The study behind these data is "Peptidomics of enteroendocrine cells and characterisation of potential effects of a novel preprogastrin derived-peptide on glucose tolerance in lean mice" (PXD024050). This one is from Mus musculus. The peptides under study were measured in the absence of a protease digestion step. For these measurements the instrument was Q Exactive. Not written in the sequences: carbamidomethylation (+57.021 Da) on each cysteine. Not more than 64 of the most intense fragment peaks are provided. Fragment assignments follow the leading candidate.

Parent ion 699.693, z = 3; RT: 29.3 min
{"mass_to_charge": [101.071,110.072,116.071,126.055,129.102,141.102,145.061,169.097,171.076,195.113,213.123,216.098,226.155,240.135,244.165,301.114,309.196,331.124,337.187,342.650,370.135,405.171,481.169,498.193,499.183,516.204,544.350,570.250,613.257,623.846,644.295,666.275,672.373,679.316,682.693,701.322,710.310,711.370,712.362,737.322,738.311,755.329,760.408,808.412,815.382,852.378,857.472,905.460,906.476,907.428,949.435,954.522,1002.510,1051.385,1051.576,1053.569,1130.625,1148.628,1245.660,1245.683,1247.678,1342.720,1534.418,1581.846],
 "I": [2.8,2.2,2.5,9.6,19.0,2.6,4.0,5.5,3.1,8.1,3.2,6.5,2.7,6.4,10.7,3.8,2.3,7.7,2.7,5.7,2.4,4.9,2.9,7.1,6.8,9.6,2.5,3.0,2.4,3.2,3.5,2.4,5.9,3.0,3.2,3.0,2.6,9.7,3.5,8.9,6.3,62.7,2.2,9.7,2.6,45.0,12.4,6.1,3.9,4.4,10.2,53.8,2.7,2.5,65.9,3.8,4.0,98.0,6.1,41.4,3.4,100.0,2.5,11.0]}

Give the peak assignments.
mz,ion
244.165,y2 +PK
544.350,y5 +ATK
857.472,y8 +PSE
954.522,y9 +P
1051.576,y10 +P
1148.628,y11 +P
1245.683,y12 +P
1342.720,y13 +P
1581.846,y16 +PAA
145.061,b2 +SG
216.098,b3 +A
331.124,b4 +D
516.204,b6 +GQ
613.257,b7 +P
755.329,b9 +AA
852.378,b10 +P
949.435,b11 +P
129.102,y1-H2O
226.155,y2-H2O
1130.625,y11-H2O
370.135,b5-H2O
498.193,b6-H2O
499.183,b6-NH3
666.275,b8-H2O
737.322,b9-H2O
738.311,b9-NH3
141.102,int PA-CO
169.097,int PA
195.113,int PP
240.135,int PAA
301.114,int DGQ
337.187,int PAAP
101.071,imm. Q

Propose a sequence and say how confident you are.
SGADGQPAAPPPPPPSEATKPK (prob. 0.99)

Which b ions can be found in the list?
b2, b3, b4, b6, b7, b9, b10 and b11.